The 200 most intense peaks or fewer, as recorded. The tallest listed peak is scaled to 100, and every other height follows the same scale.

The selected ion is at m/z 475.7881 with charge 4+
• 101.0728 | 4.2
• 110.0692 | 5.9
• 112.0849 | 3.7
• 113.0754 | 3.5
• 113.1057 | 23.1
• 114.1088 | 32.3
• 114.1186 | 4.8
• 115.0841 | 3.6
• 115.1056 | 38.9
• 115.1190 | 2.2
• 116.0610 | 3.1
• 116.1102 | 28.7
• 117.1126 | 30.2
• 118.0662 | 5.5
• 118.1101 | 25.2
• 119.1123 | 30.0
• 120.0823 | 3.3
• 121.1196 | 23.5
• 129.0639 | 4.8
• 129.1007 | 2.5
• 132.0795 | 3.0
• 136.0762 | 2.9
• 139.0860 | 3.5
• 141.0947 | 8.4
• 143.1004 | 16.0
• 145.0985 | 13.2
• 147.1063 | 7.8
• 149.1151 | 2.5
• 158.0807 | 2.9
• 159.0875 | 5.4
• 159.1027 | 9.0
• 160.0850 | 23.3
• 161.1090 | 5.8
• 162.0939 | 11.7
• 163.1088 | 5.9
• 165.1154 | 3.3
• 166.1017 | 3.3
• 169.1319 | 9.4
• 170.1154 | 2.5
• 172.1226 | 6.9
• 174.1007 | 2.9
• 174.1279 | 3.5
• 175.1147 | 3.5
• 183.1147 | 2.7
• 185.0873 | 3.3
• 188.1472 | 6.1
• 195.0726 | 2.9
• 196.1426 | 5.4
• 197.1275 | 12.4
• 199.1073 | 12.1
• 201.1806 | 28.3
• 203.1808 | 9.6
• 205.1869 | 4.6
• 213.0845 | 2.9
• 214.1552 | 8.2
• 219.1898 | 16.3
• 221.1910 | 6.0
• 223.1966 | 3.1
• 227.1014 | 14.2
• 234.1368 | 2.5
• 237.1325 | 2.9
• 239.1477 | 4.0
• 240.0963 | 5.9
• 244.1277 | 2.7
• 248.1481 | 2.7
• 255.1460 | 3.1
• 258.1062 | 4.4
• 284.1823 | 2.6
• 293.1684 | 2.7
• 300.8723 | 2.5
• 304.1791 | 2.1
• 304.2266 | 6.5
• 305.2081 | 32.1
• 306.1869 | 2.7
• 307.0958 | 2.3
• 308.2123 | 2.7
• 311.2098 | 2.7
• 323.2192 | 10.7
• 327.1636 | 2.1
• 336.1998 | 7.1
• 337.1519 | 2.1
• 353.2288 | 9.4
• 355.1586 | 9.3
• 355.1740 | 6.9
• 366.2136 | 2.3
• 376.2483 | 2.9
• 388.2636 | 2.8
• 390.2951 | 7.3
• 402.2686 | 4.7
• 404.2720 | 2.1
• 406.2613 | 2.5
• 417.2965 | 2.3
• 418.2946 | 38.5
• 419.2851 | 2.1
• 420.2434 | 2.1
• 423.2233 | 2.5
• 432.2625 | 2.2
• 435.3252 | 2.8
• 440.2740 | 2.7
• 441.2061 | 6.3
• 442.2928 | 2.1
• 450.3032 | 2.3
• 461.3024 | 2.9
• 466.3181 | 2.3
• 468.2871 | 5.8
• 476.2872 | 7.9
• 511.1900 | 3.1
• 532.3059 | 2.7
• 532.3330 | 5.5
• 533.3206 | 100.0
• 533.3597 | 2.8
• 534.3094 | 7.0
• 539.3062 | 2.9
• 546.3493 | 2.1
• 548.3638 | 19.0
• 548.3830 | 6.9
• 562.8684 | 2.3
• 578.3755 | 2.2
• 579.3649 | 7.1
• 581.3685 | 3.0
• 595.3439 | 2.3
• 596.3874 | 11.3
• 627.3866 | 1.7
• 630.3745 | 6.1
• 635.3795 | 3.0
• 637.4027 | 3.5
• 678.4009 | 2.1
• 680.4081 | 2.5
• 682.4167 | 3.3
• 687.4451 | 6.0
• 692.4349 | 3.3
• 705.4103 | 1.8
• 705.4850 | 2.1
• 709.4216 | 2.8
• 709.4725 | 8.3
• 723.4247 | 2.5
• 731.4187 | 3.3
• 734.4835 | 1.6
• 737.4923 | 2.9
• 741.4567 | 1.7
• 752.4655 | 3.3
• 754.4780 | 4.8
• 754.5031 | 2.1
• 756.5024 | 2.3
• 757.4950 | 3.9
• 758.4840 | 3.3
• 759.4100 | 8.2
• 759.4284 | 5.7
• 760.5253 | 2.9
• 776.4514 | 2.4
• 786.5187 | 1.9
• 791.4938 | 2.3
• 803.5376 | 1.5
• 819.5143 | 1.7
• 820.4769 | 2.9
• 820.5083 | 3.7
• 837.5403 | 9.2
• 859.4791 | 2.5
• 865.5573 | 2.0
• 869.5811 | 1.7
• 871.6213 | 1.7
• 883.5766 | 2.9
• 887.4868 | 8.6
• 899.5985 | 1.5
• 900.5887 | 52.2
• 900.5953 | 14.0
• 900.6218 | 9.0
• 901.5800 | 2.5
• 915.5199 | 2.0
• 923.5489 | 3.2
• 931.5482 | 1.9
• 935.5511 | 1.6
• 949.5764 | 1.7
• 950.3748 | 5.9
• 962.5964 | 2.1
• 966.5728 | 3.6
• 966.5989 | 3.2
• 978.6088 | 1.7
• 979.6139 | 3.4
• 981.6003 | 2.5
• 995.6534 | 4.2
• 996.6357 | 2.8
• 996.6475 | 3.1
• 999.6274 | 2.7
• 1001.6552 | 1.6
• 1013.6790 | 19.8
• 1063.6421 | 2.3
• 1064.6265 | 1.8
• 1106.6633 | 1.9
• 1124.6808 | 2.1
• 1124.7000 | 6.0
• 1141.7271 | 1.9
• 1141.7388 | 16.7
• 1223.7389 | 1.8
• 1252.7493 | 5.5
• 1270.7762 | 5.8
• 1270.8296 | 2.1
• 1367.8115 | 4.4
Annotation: 548.3638 y_2, 803.5376 y_4, 402.2686 y_4²⁺, 900.5953 y_5, 300.8723 y_5³⁺, 1013.6790 y_6, 1141.7388 y_7, 1270.7762 y_8, 1367.8115 y_9, 418.2946 b_1, 533.3206 b_2, 630.3745 b_3, 759.4100 b_4, 887.4868 b_5, 687.4451 y_3-NH3, 786.5187 y_4-NH3, 883.5766 y_5-NH3, 442.2928 y_5-NH3²⁺, 996.6357 y_6-NH3, 1124.7000 y_7-NH3, 1252.7493 y_8-H2O, 627.3866 y_8-NH3²⁺, 390.2951 a_1, 731.4187 a_4, 859.4791 a_5, 337.1519 internal PEQ-H2O, 353.2288 internal PVR, 355.1586 internal PEQ, 112.0849 Imm-R-NH3, 113.1057 reporter, 114.1088 reporter, 114.1186 reporter, 115.1056 reporter, 115.1190 reporter, 116.1102 reporter, 117.1126 reporter, 118.1101 reporter, 119.1123 reporter, 121.1196 reporter
Best match: (itraq8)-LDPEQLPVRPK(itraq8)
Assignment confidence: 0.99
Modifications: an iTRAQ 8-plex tag on the N-terminus and an iTRAQ 8-plex tag on K11 | Calculated monoisotopic mass: 1899.1403 Da | Mass error: -8.9 ppm | Explained intensity: 42% | Backbone bonds with an ion: 8 of 10 | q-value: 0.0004 | Taxon: Mus musculus | Observed mass: 1899.123 Da | Residues the ladder does not order: V8-R9, P10-K11

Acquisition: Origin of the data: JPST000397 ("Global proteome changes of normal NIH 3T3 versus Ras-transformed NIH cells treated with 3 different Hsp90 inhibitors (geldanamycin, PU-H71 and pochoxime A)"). The sample analysed here came from Mus musculus. Sample conditions: material: cultured fibroblast cells; time: 24 h treatment; medium: DMEM with 10% fetal bovine serum; mixed in run: normal NIH-3T3 and Ras-transformed NIH-3T3 cells treated with vehicle (DMSO), geldanamycin, PU-H71 or pochoxime A. For digestion, trypsin was used. The instrument in this experiment was TripleTOF 5600.